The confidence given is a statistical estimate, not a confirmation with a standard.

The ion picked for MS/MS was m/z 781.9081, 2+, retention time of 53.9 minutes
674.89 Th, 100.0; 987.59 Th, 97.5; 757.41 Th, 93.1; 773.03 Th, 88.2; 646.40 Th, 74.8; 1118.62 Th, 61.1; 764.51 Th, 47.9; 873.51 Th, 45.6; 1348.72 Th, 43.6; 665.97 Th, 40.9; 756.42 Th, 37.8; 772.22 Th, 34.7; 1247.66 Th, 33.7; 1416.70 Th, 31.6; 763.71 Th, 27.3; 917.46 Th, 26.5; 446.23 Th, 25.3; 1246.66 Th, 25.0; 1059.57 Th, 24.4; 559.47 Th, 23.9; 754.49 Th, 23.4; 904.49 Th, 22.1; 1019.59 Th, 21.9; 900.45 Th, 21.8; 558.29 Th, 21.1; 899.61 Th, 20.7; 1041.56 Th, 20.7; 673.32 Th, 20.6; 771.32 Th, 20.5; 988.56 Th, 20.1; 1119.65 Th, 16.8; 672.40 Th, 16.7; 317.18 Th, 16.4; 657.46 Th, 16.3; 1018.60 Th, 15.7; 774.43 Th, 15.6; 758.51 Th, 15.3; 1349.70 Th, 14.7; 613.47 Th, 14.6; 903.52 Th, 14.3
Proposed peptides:
1) TLTEMNVQSLEGLK (almost certain, 99%)
PTMs: none; Formula: C66H115N17O24S; Mass error: -0.3 ppm; Order not fixed by the main ion series: T1-L2, G12-L13
Ion assignments: y3+ 317.18 | y4+ 446.23 | y5+ 559.47 | y6+ 646.40 | y7+ 774.43 | y8+ 873.51 | y9+ 987.59 | y10+ 1118.62 | y11+ 1247.66 | y12+ 1348.72 | y12++ 674.89 | b8+ 917.46 | b11+ 1246.66 | b13+ 1416.70 | y7-NH3+ 757.41 | y12-H2O++ 665.97 | b5-H2O+ 558.29 | b6-H2O+ 672.40 | b6-NH3+ 673.32 | b7-H2O+ 771.32 | b8-NH3+ 900.45 | p-H2O++ 773.03 | y7-NH3+ 13C 758.51 | y9+ 13C 988.56 | y10+ 13C 1119.65 | y12+ 13C 1349.70

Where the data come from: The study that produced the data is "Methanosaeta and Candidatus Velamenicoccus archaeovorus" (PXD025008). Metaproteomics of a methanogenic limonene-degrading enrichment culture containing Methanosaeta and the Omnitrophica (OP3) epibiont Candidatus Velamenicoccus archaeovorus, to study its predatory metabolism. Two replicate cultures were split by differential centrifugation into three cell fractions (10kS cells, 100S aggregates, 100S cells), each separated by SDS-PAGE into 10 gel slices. Sample details: run type: fraction series; organism: Methanosaeta and Candidatus Velamenicoccus archaeovorus (enrichment culture); material: cells; medium: methanogenic medium with limonene as carbon source; fraction: gel slice 10. Proteins were digested with trypsin. MS2 spectra: CID, acquired on LTQ Orbitrap Velos. Fragment tolerance: 0.5 m/z.